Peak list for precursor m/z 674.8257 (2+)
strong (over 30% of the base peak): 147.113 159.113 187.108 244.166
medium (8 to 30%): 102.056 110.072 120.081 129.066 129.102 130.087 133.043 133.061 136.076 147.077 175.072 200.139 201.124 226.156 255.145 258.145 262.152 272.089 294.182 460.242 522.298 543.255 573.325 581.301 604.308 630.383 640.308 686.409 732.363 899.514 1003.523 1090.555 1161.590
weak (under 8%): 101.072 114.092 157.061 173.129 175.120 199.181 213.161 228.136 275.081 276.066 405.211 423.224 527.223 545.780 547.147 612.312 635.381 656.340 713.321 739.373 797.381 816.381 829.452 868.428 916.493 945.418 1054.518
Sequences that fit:
1. SSDC[+57.0215]NVIITDPK 99%
Mods: carbamidomethylation on C4 | Formula: C55H93N15O22S | Calculated mass: 1347.6340 Da | Precursor error: +2.1 ppm | Cleavages seen: 7 of 11 | Order not fixed by the main ion series: D3-C4, N5-V6, T9-D10
Peak assignments:
y1-H2O+	129.102
y1-NH3+	130.087
imm(C(cam))	133.043
a2+	147.077
y1+	147.113
b2-H2O+	157.061
b2+	175.072
y2-H2O+	226.156
y2+	244.166
b3-H2O+	272.089
y4+	460.242
b5-NH3+	547.147
y5+	573.325
y6+	686.409
y8+	899.514

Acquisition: The digestion used trypsin. Ions fragmented via HCD.